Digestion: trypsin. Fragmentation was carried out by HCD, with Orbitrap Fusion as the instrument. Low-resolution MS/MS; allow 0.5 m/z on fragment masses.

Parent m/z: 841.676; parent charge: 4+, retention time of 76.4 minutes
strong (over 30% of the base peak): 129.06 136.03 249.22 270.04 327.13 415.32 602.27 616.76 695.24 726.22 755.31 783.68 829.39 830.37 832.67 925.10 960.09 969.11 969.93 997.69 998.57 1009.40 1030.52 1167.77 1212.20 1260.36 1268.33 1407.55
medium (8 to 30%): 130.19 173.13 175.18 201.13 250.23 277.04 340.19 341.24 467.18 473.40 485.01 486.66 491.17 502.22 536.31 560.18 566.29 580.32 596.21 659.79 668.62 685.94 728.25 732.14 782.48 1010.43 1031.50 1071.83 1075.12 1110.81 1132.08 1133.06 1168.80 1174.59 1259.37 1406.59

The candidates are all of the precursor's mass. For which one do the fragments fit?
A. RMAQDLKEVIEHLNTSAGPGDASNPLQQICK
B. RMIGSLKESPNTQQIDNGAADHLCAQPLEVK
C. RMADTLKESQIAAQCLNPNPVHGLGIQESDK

Answer: A, RMAQDLKEVIEHLNTSAGPGDASNPLQQICK.

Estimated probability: 99%
Peak identities:
y7: 829.39
b18++: 997.69
y7++: 415.32
b17++: 969.11
b5: 602.27
y7 isotope: 830.37
a1 or y1-H2O: 129.06
y27+++ or b17-H2O++: 960.09
b24++: 1268.33
b12++: 726.22
b22++: 1167.77
y9: 1030.52
b21+++: 755.31
b2-H2O: 270.04
y9 isotope: 1031.50
b13++: 782.48
b24-H2O++: 1259.37
y13++: 685.94
b9++: 536.31
b21++: 1132.08
b8++: 486.66
b3-H2O: 341.24
y4: 491.17